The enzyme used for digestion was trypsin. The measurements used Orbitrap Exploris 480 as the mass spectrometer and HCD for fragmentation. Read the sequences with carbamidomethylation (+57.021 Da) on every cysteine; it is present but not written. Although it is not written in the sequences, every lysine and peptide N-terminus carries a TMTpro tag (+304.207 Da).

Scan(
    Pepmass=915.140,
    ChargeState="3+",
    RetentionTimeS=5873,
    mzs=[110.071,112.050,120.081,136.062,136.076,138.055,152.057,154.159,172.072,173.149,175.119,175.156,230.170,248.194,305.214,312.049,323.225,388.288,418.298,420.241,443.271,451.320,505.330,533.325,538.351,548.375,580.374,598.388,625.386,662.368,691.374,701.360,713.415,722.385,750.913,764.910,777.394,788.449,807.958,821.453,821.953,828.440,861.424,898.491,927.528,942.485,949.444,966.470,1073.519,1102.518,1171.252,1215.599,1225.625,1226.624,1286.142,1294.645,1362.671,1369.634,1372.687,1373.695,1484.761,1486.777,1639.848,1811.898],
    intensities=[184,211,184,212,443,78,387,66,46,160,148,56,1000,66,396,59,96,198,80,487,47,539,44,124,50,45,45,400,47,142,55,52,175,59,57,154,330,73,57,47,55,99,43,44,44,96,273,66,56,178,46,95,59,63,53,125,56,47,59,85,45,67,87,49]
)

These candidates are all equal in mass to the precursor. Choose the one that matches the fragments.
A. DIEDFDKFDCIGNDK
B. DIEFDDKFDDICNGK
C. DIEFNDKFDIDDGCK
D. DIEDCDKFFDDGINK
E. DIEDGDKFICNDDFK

Candidate E.

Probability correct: 0.99
Fragment ions:
| m/z | ion |
|---|---|
| 451.32 | y1 +K |
| 598.39 | y2 +F |
| 713.42 | y3 +D |
| 828.44 | y4 +D |
| 942.49 | y5 +N |
| 1102.52 | y6 +C |
| 1215.60 | y7 +I |
| 1362.67 | y8 +F |
| 420.24 | b1 +D |
| 533.33 | b2 +I |
| 662.37 | b3 +E |
| 777.39 | b4 +D |
| 949.44 | b6 +GD |
| 691.37 | b7^2 +K |
| 764.91 | b8^2 +F |
| 821.45 | b9^2 +I |
| 1073.52 | b13^2 |
| 580.37 | y2-H2O |
| 505.33 | a2 |
| 120.08 | immonium F |
| 305.21 | whole tag |
| 821.95 | b9^2 M+1 |